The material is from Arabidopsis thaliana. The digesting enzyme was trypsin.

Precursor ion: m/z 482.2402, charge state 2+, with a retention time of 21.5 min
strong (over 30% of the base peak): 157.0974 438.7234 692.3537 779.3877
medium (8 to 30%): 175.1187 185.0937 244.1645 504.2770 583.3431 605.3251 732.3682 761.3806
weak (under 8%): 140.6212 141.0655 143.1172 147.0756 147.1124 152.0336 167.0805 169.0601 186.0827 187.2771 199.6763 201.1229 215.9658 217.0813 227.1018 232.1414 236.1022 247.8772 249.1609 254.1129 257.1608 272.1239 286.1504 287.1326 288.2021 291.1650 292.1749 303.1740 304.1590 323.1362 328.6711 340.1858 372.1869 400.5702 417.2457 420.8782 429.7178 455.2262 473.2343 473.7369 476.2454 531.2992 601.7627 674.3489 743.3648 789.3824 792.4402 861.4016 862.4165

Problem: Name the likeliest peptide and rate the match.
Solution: SPSSTSLER
ID confidence: 99%
Other candidates: none close

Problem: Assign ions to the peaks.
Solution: {"175.12": "y1", "304.16": "y2", "417.25": "y3", "504.28": "y4", "605.33": "y5", "692.35": "y6", "779.39": "y7", "438.72": "y8^2", "185.09": "b2", "272.12": "b3", "286.15": "y2-H2O", "287.13": "y2-NH3", "674.35": "y6-H2O", "761.38": "y7-H2O", "429.72": "y8-H2O^2", "167.08": "b2-H2O", "254.11": "b3-H2O", "157.10": "a2", "473.23": "parent-H2O^2", "201.12": "SL internal"}